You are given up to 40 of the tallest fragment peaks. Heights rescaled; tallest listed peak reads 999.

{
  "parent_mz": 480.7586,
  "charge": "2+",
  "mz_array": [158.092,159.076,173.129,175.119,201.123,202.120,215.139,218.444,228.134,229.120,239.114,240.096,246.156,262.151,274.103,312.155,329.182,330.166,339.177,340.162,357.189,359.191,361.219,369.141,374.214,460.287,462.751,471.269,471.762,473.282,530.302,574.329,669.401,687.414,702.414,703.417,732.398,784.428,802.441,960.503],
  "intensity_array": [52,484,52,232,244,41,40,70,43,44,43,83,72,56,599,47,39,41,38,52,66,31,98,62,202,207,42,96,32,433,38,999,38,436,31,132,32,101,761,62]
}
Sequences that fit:
1. SADLTVQAR 99%
Formula: C39H69N13O15 | Calculated mass: 959.5036 Da | Bond coverage: 7 of 8 | Protein: Protein AHNAK2 (AHNAK2, Q8IVF2) | Location: 3857-3865 | Order taken from the database: S1-A2
Annotation: 175.119 y(1), 246.156 y(2), 374.214 y(3), 473.282 y(4), 574.329 y(5), 687.414 y(6), 802.441 y(7), 159.076 b(2), 274.103 b(3), 158.092 y(1)-NH3, 357.189 y(3)-NH3, 669.401 y(6)-H2O, 784.428 y(7)-H2O, 173.129 internal TV-CO, 201.123 internal TV, 215.139 internal LT, 228.134 internal VQ, 229.120 internal DL, 312.155 internal DLT-H2O, 329.182 internal TVQ, 330.166 internal DLT

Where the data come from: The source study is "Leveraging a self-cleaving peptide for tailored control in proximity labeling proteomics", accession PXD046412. Organism of origin: Homo sapiens. Recorded for this sample: material: cells; extract: streptavidin pull-down of biotinylated proteins. Peptides were generated by digestion with trypsin. Instrument for these spectra: Q Exactive HF. Note that fragments of known charge are reported as if singly charged.